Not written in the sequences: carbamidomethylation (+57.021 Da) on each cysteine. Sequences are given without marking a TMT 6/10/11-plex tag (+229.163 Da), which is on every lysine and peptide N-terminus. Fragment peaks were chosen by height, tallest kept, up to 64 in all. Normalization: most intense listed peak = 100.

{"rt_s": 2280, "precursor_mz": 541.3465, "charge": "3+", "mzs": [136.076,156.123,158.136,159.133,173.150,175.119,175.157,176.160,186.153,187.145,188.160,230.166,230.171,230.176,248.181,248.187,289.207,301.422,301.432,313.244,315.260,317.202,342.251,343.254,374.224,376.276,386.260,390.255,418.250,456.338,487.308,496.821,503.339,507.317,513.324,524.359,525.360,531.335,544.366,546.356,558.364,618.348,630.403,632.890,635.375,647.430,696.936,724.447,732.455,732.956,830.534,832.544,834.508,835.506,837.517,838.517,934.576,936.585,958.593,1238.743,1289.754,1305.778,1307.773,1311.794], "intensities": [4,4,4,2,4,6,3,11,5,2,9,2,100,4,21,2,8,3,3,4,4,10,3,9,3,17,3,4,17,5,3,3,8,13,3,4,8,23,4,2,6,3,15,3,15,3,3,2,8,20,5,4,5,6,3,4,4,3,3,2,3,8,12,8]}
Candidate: STIVKQMK
Chance of being right: 0.99
Calculated monoisotopic mass: 1621.0205 Da
Intensity explained: 50%
Neutral mass: 1621.018 Da
Order taken from the database: none
Assigned peaks: tag ion (230.171); a(1) (289.207); b(1) (317.202); y(1) (376.276); a(2) (390.255); b(2) (418.250); y(4)(2+) (496.821); a(3) (503.339); y(2) (507.317); b(3)-H2O (513.324); b(3) (531.335); y(5)(2+) (546.356); b(6)(2+) (558.364); y(3)-NH3 (618.348); b(4) (630.403); y(3) (635.375)

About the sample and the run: The sample originates from Mus musculus. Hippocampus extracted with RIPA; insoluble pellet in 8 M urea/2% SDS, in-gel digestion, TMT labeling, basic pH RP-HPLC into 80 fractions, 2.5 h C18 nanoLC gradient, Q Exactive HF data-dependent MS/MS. Conditions of this sample: run type: fraction series; material: hippocampus; time: 12 months of age; extract: RIPA-insoluble fraction (8 M urea, 2% SDS); tmt mix: wild type and N40K transgenic; fraction: 33. Cleavage enzyme: trypsin. Tandem mass spectra were obtained on Q Exactive HF by means of HCD fragmentation.